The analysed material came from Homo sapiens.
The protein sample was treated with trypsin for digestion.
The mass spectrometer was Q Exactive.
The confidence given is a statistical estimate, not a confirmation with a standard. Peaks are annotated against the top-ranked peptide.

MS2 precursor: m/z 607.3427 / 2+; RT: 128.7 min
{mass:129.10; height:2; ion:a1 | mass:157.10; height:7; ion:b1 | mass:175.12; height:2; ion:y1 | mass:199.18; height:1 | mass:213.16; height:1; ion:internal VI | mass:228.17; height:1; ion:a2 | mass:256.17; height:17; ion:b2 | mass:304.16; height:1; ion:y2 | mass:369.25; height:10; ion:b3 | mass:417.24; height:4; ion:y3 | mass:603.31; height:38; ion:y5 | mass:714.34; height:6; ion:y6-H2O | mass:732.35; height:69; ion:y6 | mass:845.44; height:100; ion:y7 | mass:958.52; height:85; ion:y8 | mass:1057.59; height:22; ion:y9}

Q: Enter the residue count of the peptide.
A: Its length is 10 residues.

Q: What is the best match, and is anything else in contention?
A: (carb)-LVILEGELER
Certainty: 85%

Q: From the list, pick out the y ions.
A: y1, y2, y3, y5, y6, y7, y8 and y9.

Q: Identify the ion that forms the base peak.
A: Peak m/z 845.44 -> y7: the last 7 residues (LEGELER), charge 1+.